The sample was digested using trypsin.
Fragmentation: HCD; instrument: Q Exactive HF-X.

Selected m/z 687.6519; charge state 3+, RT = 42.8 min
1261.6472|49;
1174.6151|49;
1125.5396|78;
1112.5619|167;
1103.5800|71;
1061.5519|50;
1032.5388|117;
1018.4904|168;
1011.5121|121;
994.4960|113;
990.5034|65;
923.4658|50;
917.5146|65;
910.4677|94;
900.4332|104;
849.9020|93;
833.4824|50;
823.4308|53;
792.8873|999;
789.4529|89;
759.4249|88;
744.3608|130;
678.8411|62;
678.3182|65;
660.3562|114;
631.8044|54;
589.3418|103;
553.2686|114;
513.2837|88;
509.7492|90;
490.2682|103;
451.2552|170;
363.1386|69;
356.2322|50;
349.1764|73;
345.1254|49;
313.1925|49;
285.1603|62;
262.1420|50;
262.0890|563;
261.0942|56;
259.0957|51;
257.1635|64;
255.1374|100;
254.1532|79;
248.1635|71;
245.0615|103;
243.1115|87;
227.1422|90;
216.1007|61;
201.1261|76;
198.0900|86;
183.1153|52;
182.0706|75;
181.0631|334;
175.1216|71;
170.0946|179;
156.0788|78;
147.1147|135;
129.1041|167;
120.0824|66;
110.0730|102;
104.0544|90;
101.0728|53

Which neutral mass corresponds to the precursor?
In daltons, 2059.934, from (m/z − 1.00728) × 3.

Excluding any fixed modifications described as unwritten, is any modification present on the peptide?
Yes, this peptide carries oxidation on M2.

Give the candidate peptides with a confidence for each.
NM(+15.99)TNPPQHMAEQLGFSDK
Estimated confidence: very strong, 99%

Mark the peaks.
147.1147 → y1+
262.1420 → y2+
349.1764 → y3+
553.2686 → y5+
923.4658 → y8+
994.4960 → y9+
1125.5396 → y10+
631.8044 → y11++
744.3608 → y13++
792.8873 → y14++
849.9020 → y15++
900.4332 → y16++
262.0890 → b2+
363.1386 → b3+
129.1041 → y1-H2O+
198.0900 → b2-CH4SO+
245.0615 → b2-NH3+
345.1254 → b3-H2O+
216.1007 → int TN
101.0728 → immonium Q
104.0544 → immonium M
110.0730 → immonium H
120.0824 → immonium F
Further peaks fit a co-eluting peptide: ISAADQTVVSIDR (2+), giving y1+ 175.1216, b2+ 201.1261, y4+ 490.2682, y5+ 589.3418, y7+ 789.4529, y8+ 917.5146, y9+ 1032.5388, y10+ 1103.5800, y11+ 1174.6151, y12+ 1261.6472